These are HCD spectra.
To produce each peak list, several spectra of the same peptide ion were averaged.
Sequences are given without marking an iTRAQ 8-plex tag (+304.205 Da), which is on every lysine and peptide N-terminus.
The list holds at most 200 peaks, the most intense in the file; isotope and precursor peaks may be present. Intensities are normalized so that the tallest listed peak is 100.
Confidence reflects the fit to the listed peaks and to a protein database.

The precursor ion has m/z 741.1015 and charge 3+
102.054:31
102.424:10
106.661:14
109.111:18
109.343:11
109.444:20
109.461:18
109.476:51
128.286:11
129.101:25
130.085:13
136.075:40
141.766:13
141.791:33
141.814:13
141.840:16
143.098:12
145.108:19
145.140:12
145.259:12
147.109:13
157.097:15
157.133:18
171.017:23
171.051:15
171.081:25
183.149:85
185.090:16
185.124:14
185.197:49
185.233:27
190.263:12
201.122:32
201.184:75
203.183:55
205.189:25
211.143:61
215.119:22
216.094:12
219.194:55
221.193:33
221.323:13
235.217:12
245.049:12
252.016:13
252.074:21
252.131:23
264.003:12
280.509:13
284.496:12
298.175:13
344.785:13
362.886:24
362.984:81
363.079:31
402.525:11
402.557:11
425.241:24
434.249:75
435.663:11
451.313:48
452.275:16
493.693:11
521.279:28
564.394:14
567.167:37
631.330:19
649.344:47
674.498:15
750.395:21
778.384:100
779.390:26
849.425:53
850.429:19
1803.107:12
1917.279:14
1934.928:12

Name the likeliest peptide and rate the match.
{"ESQEALSPLVDLALK": "99%"}

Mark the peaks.
immonium E 102.054 | b1 434.249 | y1 451.313 | b2 521.279 | y2 564.394 | b3-H2O 631.330 | b3 649.344 | a4 750.395 | b4 778.384 | b4 13C 779.390 | b5 849.425 | b5 13C 850.429

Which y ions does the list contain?
y1 and y2.

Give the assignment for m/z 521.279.
Peak at m/z 521.279, assigned b2: the first 2 residues (ES), charge 1+.

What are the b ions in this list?
b1, b2, b3, b4 and b5.